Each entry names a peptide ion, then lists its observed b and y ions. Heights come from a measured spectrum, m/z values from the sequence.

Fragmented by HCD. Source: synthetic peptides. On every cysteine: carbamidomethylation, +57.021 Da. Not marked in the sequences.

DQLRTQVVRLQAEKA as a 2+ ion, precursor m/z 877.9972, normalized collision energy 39
218.1499 / 14 y2; 244.0928 / 100 b2; 347.1925 / 3 y3;
357.1768 / 11 b3; 418.2296 / 3 y4; 421.2299 / 2 b7²⁺;
513.2780 / 7 b4; 546.2882 / 2 y5; 548.8147 / 4 b9²⁺;
605.3568 / 2 b10²⁺; 659.3723 / 2 y6; 669.3860 / 2 b11²⁺;
742.3842 / 4 b6; 756.4545 / 2 y13²⁺; 769.4259 / 7 b13²⁺;
815.4734 / 3 y7; 820.4838 / 34 y14²⁺; 833.4734 / 13 b14²⁺;
841.4526 / 9 b7; 914.5418 / 3 y8; 940.5211 / 5 b8;
1013.6102 / 2 y9; 1242.7164 / 7 y11

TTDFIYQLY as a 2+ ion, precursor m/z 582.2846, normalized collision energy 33
182.0812 / 100 y1; 295.1652 / 21 y2; 318.1296 / 21 b3;
465.1980 / 36 b4; 578.2820 / 29 b5; 741.3454 / 12 b6;
869.4039 / 10 b7

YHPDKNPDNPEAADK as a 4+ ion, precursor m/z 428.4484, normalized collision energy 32
147.1128 / 31 y1; 262.1397 / 34 y2; 301.1295 / 100 b2;
315.6583 / 13 y6²⁺; 333.1768 / 23 y3; 404.2140 / 67 y4;
484.2170 / 10 b8²⁺; 541.2385 / 18 b9²⁺; 589.7649 / 2 b10²⁺;
630.3093 / 3 y6; 755.3471 / 2 b6; 967.4268 / 3 b8

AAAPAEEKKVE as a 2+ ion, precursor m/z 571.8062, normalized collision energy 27
143.0815 / 13 b2; 148.0604 / 4 y1; 214.1186 / 14 b3;
247.1288 / 4 y2; 465.2505 / 100 y8²⁺; 498.2797 / 10 b10²⁺;
500.7691 / 43 y9²⁺; 536.2877 / 5 y10²⁺; 832.4411 / 5 y7;
896.4836 / 4 b9; 929.4938 / 29 y8; 1000.5309 / 5 y9

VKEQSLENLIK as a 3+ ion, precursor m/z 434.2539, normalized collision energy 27
147.1128 / 25 y1; 228.1707 / 5 b2; 243.1396 / 3 b4²⁺;
244.1656 / 1 y4²⁺; 260.1969 / 21 y2; 286.6556 / 7 b5²⁺;
308.6869 / 1 y5²⁺; 357.2133 / 2 b3; 365.2289 / 3 y6²⁺;
373.2809 / 8 y3; 408.7449 / 1 y7²⁺; 464.7404 / 2 b8²⁺;
485.2718 / 5 b4; 487.3239 / 35 y4; 521.2824 / 1 b9²⁺;
572.3038 / 25 b5; 601.3430 / 54 y10²⁺; 616.3665 / 100 y5;
685.3879 / 6 b6; 729.4505 / 17 y6; 814.4305 / 2 b7;
816.4825 / 11 y7; 928.4734 / 5 b8; 944.5411 / 3 y8;
1041.5575 / 3 b9; 1073.5837 / 3 y9

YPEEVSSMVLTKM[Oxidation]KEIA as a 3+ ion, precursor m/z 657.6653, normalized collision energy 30
203.1390 / 72 y2; 261.1234 / 100 b2; 390.1660 / 30 b3;
418.7310 / 29 y7²⁺; 460.2766 / 47 y4; 475.2730 / 27 y8²⁺;
519.2086 / 46 b4; 607.3120 / 44 y5; 618.2770 / 30 b5;
677.3594 / 76 y12²⁺; 726.8937 / 39 y13²⁺; 735.4069 / 47 y6;
791.4150 / 67 y14²⁺; 836.4546 / 81 y7; 855.9363 / 88 y15²⁺;
904.4626 / 72 y16²⁺; 923.3815 / 49 b8; 949.5387 / 54 y8;
1022.4500 / 28 b9

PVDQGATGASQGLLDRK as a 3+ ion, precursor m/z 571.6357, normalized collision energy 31
147.1128 / 10 y1; 197.1284 / 28 b2; 303.2139 / 19 y2;
312.1554 / 18 b3; 322.7081 / 3 y5²⁺; 351.2189 / 11 y6²⁺;
415.2481 / 3 y7²⁺; 418.2408 / 9 y3; 440.2140 / 9 b4;
458.7642 / 14 y8²⁺; 531.3250 / 24 y4; 568.2725 / 6 b6;
573.3173 / 11 y11²⁺; 608.8359 / 3 y12²⁺; 637.3466 / 25 y13²⁺;
644.4090 / 10 y5; 669.3203 / 6 b7; 701.4304 / 45 y6;
726.3417 / 12 b8; 758.8893 / 100 y15²⁺; 797.3788 / 11 b9;
808.4235 / 21 y16²⁺; 829.4890 / 8 y7; 884.4108 / 4 b10;
916.5211 / 14 y8; 987.5582 / 3 y9; 1044.5796 / 10 y10;
1145.6273 / 5 y11; 1273.6859 / 4 y13

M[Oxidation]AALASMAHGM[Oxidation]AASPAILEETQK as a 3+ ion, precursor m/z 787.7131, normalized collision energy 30
147.1128 / 7 y1; 219.0798 / 100 b2; 275.1714 / 6 y2;
290.1169 / 74 b3; 376.2191 / 15 y3; 403.2010 / 14 b4;
474.2381 / 6 b5; 505.2617 / 12 y4; 514.7848 / 12 y9²⁺;
558.3008 / 2 y10²⁺; 588.2540 / 3 b12²⁺; 623.7725 / 2 b13²⁺;
634.3043 / 15 y5; 667.2885 / 2 b14²⁺; 747.3883 / 20 y6;
751.3334 / 2 b16²⁺; 799.8958 / 12 y15²⁺; 835.4143 / 6 y16²⁺;
860.4724 / 9 y7; 900.9346 / 2 y17²⁺; 931.5095 / 6 y8;
944.4506 / 14 y18²⁺; 957.4281 / 5 b10; 979.9692 / 27 y19²⁺;
1028.5623 / 26 y9; 1036.5112 / 23 y20²⁺; 1072.0298 / 16 y21²⁺;
1107.5483 / 5 y22²⁺; 1115.5942 / 14 y10; 1186.6313 / 7 y11;
1257.6685 / 4 y12; 1333.5697 / 2 b14; 1461.7253 / 7 y14

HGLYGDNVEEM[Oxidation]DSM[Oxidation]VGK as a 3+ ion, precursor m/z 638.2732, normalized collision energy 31
147.1128 / 10 y1; 195.0876 / 8 b2; 204.1343 / 27 y2;
303.2027 / 11 y3; 308.1717 / 11 b3; 322.1454 / 2 b6²⁺;
379.1668 / 3 b7²⁺; 400.1699 / 3 y7²⁺; 428.7010 / 6 b8²⁺;
450.2381 / 4 y4; 471.2350 / 23 b4; 528.2565 / 10 b5;
537.2701 / 13 y5; 578.7466 / 1 y10²⁺; 643.2834 / 31 b6;
652.2971 / 20 y6; 757.3264 / 100 b7; 799.3325 / 15 y7;
856.3948 / 32 b8; 928.3751 / 22 y8; 985.4374 / 14 b9;
1057.4176 / 22 y9; 1114.4800 / 6 b10; 1156.4861 / 2 y10

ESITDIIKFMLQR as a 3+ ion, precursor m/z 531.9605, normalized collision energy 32
175.1190 / 6 y1; 217.0819 / 11 b2; 303.1775 / 8 y2;
330.1660 / 24 b3; 347.6889 / 1 y5²⁺; 411.7364 / 22 y6²⁺;
416.2616 / 21 y3; 468.2784 / 16 y7²⁺; 524.8204 / 21 y8²⁺;
547.3021 / 24 y4; 582.3339 / 46 y9²⁺; 632.8577 / 100 y10²⁺;
689.3998 / 18 y11²⁺; 694.3705 / 62 y5; 732.9158 / 8 y12²⁺;
822.4655 / 39 y6; 935.5495 / 17 y7; 1048.6335 / 2 y8;
1163.6605 / 2 y9